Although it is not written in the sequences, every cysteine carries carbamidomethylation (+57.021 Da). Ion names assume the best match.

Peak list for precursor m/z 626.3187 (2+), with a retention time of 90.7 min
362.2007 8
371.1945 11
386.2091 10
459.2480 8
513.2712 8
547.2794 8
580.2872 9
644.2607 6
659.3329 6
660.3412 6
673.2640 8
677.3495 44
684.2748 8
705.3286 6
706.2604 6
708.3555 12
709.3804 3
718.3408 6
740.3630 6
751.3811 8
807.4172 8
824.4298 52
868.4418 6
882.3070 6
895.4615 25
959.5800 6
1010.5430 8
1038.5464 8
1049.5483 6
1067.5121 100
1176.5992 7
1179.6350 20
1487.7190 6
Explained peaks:
362.20 y3
659.33 y6-18
677.35 y6
824.43 y7
895.46 y8
1067.51 y10
Sequence: ALGDAFSDLSQK, 90%
Mods: none; Elemental formula: C54H86N14O20; Theoretical neutral mass: 1250.6143 Da; Mass error: +6.8 ppm; Bond coverage: 5 of 11; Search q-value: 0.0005

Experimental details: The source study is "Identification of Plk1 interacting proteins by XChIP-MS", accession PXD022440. Derived from Xenopus laevis. Recorded for this sample: material: chromatin immunoprecipitate from sperm nuclei replicated in egg extract; extract: formaldehyde cross-linked chromatin immunoprecipitation, in-gel tryptic digest. The protease used was trypsin. Instrument = TripleTOF 4600.